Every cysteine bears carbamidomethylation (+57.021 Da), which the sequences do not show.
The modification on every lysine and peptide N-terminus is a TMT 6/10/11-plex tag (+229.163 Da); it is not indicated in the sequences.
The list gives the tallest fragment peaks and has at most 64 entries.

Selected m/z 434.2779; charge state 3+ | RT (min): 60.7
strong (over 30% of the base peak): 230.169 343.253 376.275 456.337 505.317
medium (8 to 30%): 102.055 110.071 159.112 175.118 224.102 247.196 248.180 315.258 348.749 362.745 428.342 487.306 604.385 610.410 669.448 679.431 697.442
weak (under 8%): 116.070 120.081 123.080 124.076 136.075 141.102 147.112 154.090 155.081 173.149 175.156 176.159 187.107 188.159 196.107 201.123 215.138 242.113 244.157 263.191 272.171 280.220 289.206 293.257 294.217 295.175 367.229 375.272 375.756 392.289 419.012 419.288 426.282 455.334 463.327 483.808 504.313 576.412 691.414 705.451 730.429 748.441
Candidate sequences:
1. LLPGSVEK 99%
Monoisotopic mass: 1299.8168 Da | Precursor mass error: -3.8 ppm | Protein match: Rho guanine nucleotide exchange factor 6 (Arhgef6, Q8K4I3) | Protein positions: 48-55 | Protein's organism: Mus musculus | Precursor neutral mass: 1299.812 Da | Residues whose order the peaks leave open: none
Assigned peaks:
102.06 → immonium E
155.08 → PG internal
159.11 → SV-CO internal
187.11 → SV internal
224.10 → PGS-H2O internal
230.17 → whole tag
242.11 → PGS internal
244.16 → y2-H2O++
315.26 → a1
343.25 → b1
376.28 → y1
428.34 → a2
456.34 → b2
487.31 → y2-H2O
505.32 → y2
604.39 → y3
610.41 → b4
669.45 → a5
679.43 → b5-H2O
691.41 → y4
697.44 → b5
730.43 → y5-H2O
748.44 → y5

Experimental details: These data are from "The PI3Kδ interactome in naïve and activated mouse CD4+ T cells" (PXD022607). Organism of origin: Mus musculus. Conditions of this sample: material: CD4+ T cell blasts; extract: streptavidin affinity purification; mixed: p110δ-AviTag vs control pull-down, unstimulated vs TCR-stimulated. Cleaved with trypsin. Recorded with HCD fragmentation (instrument: Q Exactive Plus).